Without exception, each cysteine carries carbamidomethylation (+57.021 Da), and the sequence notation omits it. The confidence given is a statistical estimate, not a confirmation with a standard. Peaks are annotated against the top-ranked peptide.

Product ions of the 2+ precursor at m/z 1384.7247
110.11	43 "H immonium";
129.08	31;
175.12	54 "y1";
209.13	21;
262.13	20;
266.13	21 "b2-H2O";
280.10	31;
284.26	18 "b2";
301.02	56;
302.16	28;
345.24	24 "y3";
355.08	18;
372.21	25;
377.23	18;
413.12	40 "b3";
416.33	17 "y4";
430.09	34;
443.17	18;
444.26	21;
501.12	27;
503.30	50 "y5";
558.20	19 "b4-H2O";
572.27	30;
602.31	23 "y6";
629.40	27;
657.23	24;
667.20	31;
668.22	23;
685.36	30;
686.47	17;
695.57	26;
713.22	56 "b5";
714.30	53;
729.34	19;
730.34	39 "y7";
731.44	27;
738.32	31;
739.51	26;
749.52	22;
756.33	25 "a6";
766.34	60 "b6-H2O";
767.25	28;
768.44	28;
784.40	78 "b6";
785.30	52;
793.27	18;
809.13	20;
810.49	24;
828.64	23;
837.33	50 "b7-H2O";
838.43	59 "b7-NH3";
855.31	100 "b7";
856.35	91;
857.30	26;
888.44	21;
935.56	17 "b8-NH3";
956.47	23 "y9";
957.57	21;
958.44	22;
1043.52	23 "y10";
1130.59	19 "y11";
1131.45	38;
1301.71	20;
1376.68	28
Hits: {"(+42.01)-LKEYHAAPALQGFGISSPEQVSAAVR": "85%"}
PTMs: acetylation on the N-terminus; Formula: C124H194N34O38; Calculated mass: 2767.4293 Da; Share of listed intensity explained: 42%; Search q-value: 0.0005; Precursor neutral mass: 2767.435 Da

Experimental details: The specimen is from Salmonella phage SPN3US. Sample details: material: cells; medium: M9CA medium with glucose. The protease used was trypsin. Analysis was carried out on Orbitrap Fusion Lumos. Fragment m/z values are accurate only to about 0.5.